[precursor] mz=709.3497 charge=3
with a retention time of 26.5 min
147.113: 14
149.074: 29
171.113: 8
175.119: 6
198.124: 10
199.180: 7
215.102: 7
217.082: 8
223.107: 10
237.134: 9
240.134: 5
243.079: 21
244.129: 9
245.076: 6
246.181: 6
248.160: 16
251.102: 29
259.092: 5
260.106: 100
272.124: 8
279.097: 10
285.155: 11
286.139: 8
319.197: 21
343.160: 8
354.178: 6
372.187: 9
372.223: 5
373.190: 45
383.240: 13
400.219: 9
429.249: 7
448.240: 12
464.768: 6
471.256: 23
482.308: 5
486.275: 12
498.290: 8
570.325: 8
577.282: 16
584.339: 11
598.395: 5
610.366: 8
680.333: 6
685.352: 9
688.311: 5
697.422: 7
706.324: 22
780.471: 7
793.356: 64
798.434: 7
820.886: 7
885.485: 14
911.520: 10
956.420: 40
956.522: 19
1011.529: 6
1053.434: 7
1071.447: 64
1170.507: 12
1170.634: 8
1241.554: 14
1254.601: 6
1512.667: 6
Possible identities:
- MQIIKDGVAVDYSEEEATK	firm
Modifications: none; Molecular formula: C91H148N22O34S; Theoretical neutral mass: 2125.0249 Da; Precursor mass error: +1.1 ppm; Intensity explained: 71%; Bonds covered: 15 of 18; Source protein: Arginine biosynthesis bifunctional protein ArgJ (argJ, C7GEI1); Location: 367-385; Precursor neutral mass: 2125.027 Da; Stretches of unproven order: M1-Q2, D6-V8
Fragment matches:
147.113	y1
171.113	internal VA
215.102	internal VD
217.082	internal SE
223.107	internal YS-CO
243.079	b2-NH3
244.129	internal KD
248.160	y2
251.102	internal YS
259.092	internal EE
260.106	b2
272.124	internal DGV
279.097	internal DY
286.139	internal AVD
319.197	y3
343.160	internal DGVA
373.190	b3
400.219	internal KDGV
448.240	y4
486.275	b4
577.282	y5
688.311	y6-H2O
706.324	y6
793.356	y7
820.886	y15 2+
885.485	b8
956.420	y8
956.522	b9
1053.434	y9-H2O
1071.447	y9
1170.507	y10
1241.554	y11
1512.667	y14

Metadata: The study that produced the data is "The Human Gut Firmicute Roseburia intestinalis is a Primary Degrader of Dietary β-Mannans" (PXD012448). Material from Roseburia intestinalis L1-82 was analysed. The study asks how the gut Firmicute Roseburia intestinalis degrades dietary β-mannans. Cultures grown on YCFA with glucose or acetylated galactoglucomannan (AcGGM) as sole carbon source were compared by label-free proteomics of gel-fractionated proteins. Recorded for this sample: strain: L1-82; genome: PRJNA30005; medium: YCFA with 0.5% glucose; time: mid-exponential phase. The protein sample was treated with trypsin for digestion. Spectra were acquired by HCD fragmentation; the instrument was Q Exactive.